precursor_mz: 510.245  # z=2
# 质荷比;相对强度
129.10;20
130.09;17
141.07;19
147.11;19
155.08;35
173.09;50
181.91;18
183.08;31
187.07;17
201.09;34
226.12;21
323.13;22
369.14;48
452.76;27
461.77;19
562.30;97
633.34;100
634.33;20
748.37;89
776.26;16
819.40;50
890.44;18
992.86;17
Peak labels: 129.10 = y1-18, 130.09 = y1-17, 147.11 = y1, 173.09 = a2, 183.08 = b2-18, 187.07 = internal AD, 201.09 = b2, 369.14 = b4-18, 562.30 = y5, 633.34 = y6, 748.37 = y7, 819.40 = y8, 890.44 = y9
Sequence: EAADAGNMLK, 99%
PTMs: none
Chemical formula: C41H70N12O16S
Theoretical neutral mass: 1018.4753 Da
Matched intensity: 73%
Bond coverage: 6 of 9
Protein: 2,3-bisphosphoglycerate-dependent phosphoglycerate mutase (gpmA, A0A4P9CF67)
Protein positions: 34-43
Species: Eubacterium maltosivorans
Order not fixed by the main ion series: G6-L9

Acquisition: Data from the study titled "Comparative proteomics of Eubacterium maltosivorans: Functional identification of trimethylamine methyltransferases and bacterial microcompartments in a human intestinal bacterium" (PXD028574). Species: Eubacterium maltosivorans. Experimental condition: material: cells; medium: basal medium with 2.5 g/L peptone and 2.5 g/L yeast extract; time: late exponential phase. Peptides were generated by digestion with trypsin. Instrument = Orbitrap Exploris 480; fragmentation = HCD.